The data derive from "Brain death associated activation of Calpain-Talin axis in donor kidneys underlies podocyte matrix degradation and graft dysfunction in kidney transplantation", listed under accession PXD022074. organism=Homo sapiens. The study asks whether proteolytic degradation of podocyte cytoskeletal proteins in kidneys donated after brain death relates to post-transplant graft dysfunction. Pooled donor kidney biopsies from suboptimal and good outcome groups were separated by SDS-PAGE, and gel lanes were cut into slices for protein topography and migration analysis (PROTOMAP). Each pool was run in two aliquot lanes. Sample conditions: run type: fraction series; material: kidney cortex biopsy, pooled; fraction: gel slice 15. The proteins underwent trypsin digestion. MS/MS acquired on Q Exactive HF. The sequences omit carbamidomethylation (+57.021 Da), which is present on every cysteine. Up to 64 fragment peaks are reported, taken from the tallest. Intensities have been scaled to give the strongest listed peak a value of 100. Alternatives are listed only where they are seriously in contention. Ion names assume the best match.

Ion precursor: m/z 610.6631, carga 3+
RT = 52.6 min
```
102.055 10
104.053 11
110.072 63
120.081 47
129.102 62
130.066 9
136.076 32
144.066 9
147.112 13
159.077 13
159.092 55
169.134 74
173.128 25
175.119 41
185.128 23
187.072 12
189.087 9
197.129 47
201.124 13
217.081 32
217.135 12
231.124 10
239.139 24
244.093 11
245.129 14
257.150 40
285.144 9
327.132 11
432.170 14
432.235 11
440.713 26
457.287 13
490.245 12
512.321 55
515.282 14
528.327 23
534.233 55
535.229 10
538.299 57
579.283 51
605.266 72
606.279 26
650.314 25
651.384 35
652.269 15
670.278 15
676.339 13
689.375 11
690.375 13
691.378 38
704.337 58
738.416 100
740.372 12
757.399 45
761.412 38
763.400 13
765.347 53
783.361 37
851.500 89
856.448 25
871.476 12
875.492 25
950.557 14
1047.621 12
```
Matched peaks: [(738.416, "y6"), (851.500, "y7"), (110.072, "imm(H)"), (538.299, "y4"), (765.347, "b6-18"), (175.119, "y1"), (783.361, "b6"), (651.384, "y5"), (136.076, "imm(Y)"), (440.713, "b7^2+"), (670.278, "b5"), (652.269, "b5-18"), (432.170, "b3"), (1047.621, "y9"), (490.245, "b8^2+"), (104.053, "imm(M)")]
Interpretation: MYHHTIPVISLYSLR
Est. probability: 99%
Other candidates: -
Modified residues: none; Chemical formula: C85H132N22O21S; Theoretical neutral mass: 1828.9658 Da; Matched intensity: 33%; Bonds covered: 9 of 14; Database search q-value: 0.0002; Source protein: Alanine--glyoxylate aminotransferase (AGXT, P21549); Location: 259-273; Stretches of unproven order: M1-H3, H4-T5, Y12-L14